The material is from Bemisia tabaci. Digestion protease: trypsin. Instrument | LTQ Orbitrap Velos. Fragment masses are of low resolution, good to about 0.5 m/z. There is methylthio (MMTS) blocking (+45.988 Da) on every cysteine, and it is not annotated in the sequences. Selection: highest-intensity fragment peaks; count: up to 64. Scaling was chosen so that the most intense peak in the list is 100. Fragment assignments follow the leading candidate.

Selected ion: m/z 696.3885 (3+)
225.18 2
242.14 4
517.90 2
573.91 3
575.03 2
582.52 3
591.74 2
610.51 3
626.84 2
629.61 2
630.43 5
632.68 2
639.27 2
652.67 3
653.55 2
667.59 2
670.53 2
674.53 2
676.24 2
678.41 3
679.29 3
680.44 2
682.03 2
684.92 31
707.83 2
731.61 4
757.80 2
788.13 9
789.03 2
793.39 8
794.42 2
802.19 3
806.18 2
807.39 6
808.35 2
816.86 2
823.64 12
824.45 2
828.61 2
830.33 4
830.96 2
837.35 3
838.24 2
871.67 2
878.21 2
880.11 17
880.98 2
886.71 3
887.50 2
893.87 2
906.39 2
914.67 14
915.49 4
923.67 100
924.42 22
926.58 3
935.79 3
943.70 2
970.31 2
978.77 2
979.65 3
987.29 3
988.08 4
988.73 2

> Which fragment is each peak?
{"923.67": "y17^2", "880.11": "y16^2", "914.67": "y17-H2O^2", "823.64": "y15^2", "788.13": "y14^2", "807.39": "y7", "731.61": "y13^2", "242.14": "b2", "935.79": "b17^2", "828.61": "b15^2", "878.21": "b16^2", "906.39": "y8", "808.35": "y7 iso1"}

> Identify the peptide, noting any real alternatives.
LQSLALQLADKVNNFVDAK (very strong)

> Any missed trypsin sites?
It contains 1, located after K11.

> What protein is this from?
Eukaryotic translation initiation factor 3 subunit C (BEMITA_LOCUS7670, A0A9P0AE13), residues 822 to 840.

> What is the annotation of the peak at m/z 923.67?
m/z: 923.67 | Ion: y17^2 | Description: the last 17 residues (SLALQLADKVNNFVDAK), charge 2+